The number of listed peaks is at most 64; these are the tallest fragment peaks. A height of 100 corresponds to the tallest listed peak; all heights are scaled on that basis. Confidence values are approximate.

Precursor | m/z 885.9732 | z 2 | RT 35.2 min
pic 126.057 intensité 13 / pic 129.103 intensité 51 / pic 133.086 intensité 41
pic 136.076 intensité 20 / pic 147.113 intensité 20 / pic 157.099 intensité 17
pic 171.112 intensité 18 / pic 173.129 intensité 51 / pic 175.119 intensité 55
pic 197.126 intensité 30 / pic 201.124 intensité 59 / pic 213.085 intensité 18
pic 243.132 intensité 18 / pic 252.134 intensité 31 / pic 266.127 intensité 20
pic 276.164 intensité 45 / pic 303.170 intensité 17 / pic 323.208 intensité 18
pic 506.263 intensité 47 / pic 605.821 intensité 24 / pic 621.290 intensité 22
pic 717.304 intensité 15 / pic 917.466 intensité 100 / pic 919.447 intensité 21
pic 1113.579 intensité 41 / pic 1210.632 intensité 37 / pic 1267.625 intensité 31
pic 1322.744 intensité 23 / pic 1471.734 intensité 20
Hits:
  SLVGFGPPVPAKDTETR (0.99)
Modified residues: none | Molecular formula: C79H127N21O25 | From protein: SRC kinase signaling inhibitor 1 (Srcin1, Q9QWI6) | Measured neutral mass: 1769.932 Da | Residues whose order the peaks leave open: S1-L2, G4-G6, P8-V9, P10-K12, T14-E15
Labelled peaks: 175.119 y1, 276.164 y2, 506.263 y4, 621.290 y5, 917.466 y8, 1113.579 y10, 1210.632 y11, 605.821 y11++, 1471.734 y14, 201.124 b2, 173.129 a2, 197.126 internal-PV, 252.134 internal-GPP

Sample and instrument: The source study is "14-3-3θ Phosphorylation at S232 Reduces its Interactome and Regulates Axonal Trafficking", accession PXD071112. Sample species: Mus musculus. Recorded for this sample: material: cerebral cortex; genotype: 14-3-3θ S232D knock-in; sex: female; time: 3 months of age; extract: anti-14-3-3θ immunoprecipitation. Protease for the digest: trypsin. The instrument was LTQ Orbitrap Velos, and the fragmentation method was HCD.